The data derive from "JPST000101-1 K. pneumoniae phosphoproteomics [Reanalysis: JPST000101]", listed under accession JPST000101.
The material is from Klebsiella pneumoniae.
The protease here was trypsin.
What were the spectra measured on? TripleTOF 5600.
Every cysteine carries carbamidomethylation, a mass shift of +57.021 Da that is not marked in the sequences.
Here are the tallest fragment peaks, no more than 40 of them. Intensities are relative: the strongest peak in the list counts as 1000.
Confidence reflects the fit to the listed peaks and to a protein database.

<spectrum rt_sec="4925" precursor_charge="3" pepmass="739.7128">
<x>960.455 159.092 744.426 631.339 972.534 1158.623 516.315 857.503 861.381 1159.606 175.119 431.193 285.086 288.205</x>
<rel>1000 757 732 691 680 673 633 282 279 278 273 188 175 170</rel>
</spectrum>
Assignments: immonium W (159.092), y1 (175.119), y2 (288.205), b7(2+) (431.193), y4 (516.315), y5 (631.339), y6 (744.426), y7 (857.503), b7 (861.381), b8 (960.455), y8 (972.534), y9 (1158.623)
Candidate: M(+15.99)VEREEAVVWDILDEVIR (firm, 99%)
Theoretical neutral mass: 2216.1147 Da
Precursor error: +0.8 ppm
Protein: DNA-directed RNA polymerase subunit beta' (rpoC, A6TGP1)
Residues: 400-417
Measured neutral mass: 2216.117 Da